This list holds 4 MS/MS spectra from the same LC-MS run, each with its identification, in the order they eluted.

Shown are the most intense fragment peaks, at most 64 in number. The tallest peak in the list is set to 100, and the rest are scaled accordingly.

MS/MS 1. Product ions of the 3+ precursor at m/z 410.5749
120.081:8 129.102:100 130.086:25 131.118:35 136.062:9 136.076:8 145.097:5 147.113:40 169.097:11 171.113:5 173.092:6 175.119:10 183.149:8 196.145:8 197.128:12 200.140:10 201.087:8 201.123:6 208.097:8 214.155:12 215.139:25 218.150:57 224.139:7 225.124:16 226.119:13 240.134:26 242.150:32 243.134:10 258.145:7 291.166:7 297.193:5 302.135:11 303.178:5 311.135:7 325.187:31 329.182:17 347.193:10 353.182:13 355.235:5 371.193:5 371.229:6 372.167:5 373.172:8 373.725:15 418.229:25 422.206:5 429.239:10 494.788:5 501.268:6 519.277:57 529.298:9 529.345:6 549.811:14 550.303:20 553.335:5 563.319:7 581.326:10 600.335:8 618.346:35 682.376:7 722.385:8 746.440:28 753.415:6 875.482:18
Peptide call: LQLEKVTAEAK 99%
Mass error: +0.1 ppm
Bonds covered: 9 of 10
Order not fixed by the main ion series: L1-Q2
Interpreted peaks:
129.102 → y1-H2O
130.086 → y1-NH3
145.097 → internal TA-CO
147.113 → y1
173.092 → internal TA
200.140 → y2-H2O
201.087 → internal AE
201.123 → y2-NH3
214.155 → a2
215.139 → internal LE-CO
218.150 → y2
224.139 → b2-H2O
225.124 → b2-NH3
240.134 → internal EK-H2O
242.150 → b2
243.134 → internal LE
258.145 → internal EK
302.135 → internal TAE
329.182 → y3-H2O
347.193 → y3
353.182 → internal QLE-H2O
355.235 → b3
371.193 → internal QLE
371.229 → internal LEK
373.172 → internal TAEA
373.725 → y7++
418.229 → y4
429.239 → y8-H2O++
494.788 → y9++
501.268 → y5-H2O
519.277 → y5
549.811 → y10-H2O++
550.303 → y10-NH3++
600.335 → y6-H2O
618.346 → y6
746.440 → y7
875.482 → y8

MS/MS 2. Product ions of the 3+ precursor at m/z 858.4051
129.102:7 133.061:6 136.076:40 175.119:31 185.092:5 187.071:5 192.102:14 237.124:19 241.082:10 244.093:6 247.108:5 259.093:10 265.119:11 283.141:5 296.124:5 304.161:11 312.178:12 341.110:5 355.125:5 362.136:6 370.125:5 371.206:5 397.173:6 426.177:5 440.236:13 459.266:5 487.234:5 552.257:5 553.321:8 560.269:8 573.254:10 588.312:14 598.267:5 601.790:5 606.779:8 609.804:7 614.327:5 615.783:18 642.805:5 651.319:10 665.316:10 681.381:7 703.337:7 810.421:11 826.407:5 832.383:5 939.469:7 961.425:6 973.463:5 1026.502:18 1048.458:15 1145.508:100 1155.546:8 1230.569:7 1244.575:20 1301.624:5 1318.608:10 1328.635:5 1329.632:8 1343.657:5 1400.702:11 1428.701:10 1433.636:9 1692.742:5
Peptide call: [Acetyl]-ATRKDTEEEQVVPSEEDEANVR 99%
Mass error: +1.8 ppm
Bonds covered: 13 of 21
Species: Homo sapiens
Order not fixed by the main ion series: A1-R3, K4-D5, T6-E8, E9-Q10, A19-V21
Interpreted peaks:
175.119 → y1
185.092 → internal PS
241.082 → internal EE-H2O
259.093 → internal EE
371.206 → b3
459.266 → y4
487.234 → b8++
573.254 → y10++
588.312 → y5
606.779 → b10-H2O++
614.327 → b5
615.783 → b10++
665.316 → b11++
703.337 → y6
826.407 → b7-H2O
832.383 → y7
961.425 → y8
973.463 → b8
1048.458 → y9
1145.508 → y10
1230.569 → b10
1244.575 → y11
1329.632 → b11
1343.657 → y12
1400.702 → a12
1428.701 → b12

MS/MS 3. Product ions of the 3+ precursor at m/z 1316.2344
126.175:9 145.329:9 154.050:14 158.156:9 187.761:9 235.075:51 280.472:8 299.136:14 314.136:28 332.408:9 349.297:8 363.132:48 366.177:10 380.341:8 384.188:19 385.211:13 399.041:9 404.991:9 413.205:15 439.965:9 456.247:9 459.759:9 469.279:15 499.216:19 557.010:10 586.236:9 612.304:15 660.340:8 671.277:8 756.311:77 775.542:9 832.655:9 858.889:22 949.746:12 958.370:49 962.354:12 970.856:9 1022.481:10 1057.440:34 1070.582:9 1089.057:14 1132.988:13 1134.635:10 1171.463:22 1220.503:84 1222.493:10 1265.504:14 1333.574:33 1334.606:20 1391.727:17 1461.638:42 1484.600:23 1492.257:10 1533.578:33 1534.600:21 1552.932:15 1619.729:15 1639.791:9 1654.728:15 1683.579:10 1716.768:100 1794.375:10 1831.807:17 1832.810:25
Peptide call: SM[Oxidation]QPGSDQNHFC[Carbamidomethyl]QPTDVAVDPGTGAIYVSDGYC[Carbamidomethyl]NSR 90%
Mass error: +4.7 ppm
Bonds covered: 12 of 35
Species: Homo sapiens
Order not fixed by the main ion series: S1-M2, P4-Q13, P14-V19, G22-T23, G24-A25, S29-D30, G31-R36
Interpreted peaks:
235.075 → b2
299.136 → b3-CH4SO
314.136 → internal PTD
363.132 → b3
384.188 → internal PGTGA
385.211 → internal DVAV
413.205 → internal PTDV
586.236 → b6-H2O
756.311 → y6
858.889 → y16++
958.370 → y8
1057.440 → y9
1220.503 → y10
1333.574 → y11
1461.638 → y13
1533.578 → b13
1619.729 → y15
1716.768 → y16
1831.807 → y17
1832.810 → y17 13C

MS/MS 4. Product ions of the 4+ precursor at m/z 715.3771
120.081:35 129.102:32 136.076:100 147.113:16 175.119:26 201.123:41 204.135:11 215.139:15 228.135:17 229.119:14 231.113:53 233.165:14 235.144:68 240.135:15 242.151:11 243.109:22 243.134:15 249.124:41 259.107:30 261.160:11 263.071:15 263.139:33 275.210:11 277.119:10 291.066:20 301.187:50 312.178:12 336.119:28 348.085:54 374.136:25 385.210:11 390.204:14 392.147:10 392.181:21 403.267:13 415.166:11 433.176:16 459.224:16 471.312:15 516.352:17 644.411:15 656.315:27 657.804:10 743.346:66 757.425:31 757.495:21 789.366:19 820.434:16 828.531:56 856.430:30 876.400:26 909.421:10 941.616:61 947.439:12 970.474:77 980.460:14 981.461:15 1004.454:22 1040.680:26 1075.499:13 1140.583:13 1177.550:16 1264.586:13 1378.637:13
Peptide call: EFDINQQNSKIEDEQVLALQLQKK 90%
Mass error: -1.0 ppm
Bonds covered: 11 of 23
Species: Homo sapiens
Order not fixed by the main ion series: E1-F2, I4-Q15
Interpreted peaks:
120.081 → immonium F
129.102 → y1-H2O
147.113 → y1
249.124 → a2
259.107 → b2-H2O
275.210 → y2
277.119 → b2
374.136 → b3-H2O
392.147 → b3
403.267 → y3
471.312 → y8++
516.352 → y4
644.411 → y5
757.495 → y6
828.531 → y7
941.616 → y8
1040.680 → y9

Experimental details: In terms of species, the sample is from Homo sapiens. Digestion was done with trypsin. Precursor fragmentation: HCD.